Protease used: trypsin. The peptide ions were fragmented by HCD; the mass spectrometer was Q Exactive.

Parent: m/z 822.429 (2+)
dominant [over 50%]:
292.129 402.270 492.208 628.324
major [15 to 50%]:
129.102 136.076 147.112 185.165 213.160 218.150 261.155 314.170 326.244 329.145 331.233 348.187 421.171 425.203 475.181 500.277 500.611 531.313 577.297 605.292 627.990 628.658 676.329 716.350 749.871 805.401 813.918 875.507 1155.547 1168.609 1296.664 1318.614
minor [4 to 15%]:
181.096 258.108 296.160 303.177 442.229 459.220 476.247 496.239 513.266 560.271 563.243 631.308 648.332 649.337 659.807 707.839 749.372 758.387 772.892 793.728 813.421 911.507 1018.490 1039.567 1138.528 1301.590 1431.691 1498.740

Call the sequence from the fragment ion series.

The 2+ precursor ion, m/z 822.429, has neutral mass 1642.843 Da.

y series, read from the C-terminus, starting from water plus a proton (19.018):
y1 147.112: +128.094 = K
y2 261.155: +114.043 = N
y3 348.187: +87.032 = S
y4 476.247: +128.060 = Q
y5 605.292: +129.045 = E
y? 1018.490: +413.198 = an unresolved gap
y? 1155.547: +137.057 = H
y? 1318.614: +163.067 = Y
y? 1431.691: +113.077 = L/I
Subtract the last y ion from the whole peptide (MH+): 212.16 = a gap (could be L/I + V, in either order)

b-ion ladder, read starting at the N-terminus, from a single proton (1.007):
b2 213.160: +212.153 = a gap (could be L/I + V, in either order)
b3 326.244: +113.084 = L/I
b? 911.507: +585.263 = an unresolved gap
b? 1039.567: +128.060 = Q
b? 1168.609: +129.042 = E
b? 1296.664: +128.055 = Q
From the last b ion to the whole peptide (MH+ - H2O): 329.18 = an unresolved gap

Across the two ladders, b 911.507 to the complement of y 1018.490: 285.14 = a gap (could be E + R, or V + W, in either order)

So far the sequence reads (212.153 Da)LYH(285.14 Da)QEQSNK, with masses in place of the unread parts. Any L could be I.

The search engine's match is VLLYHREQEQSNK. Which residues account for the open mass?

212.153 = VL (calculated 212.152)
285.14 = RE (calculated 285.144)
The whole peptide comes to 1642.843 Da, against 1642.843 measured.

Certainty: firm, 99%
Peak assignments: 129.10 is y1-H2O | 136.08 is imm. Y | 147.11 is y1 | 185.17 is a2 | 213.16 is b2 | 261.16 is y2 | 326.24 is b3 | 348.19 is y3 | 459.22 is y4-NH3 | 476.25 is y4 | 605.29 is y5 | 659.81 is y10++ | 707.84 is y11-NH3++ | 716.35 is y11++ | 749.37 is b12++ | 749.87 is b12++ isotope | 772.89 is y12++ | 813.42 is parent-H2O++ | 813.92 is parent-NH3++ | 911.51 is b7 | 1018.49 is y8 | 1039.57 is b8 | 1138.53 is y9-NH3 | 1155.55 is y9 | 1168.61 is b9 | 1296.66 is b10 | 1301.59 is y10-NH3 | 1318.61 is y10 | 1431.69 is y11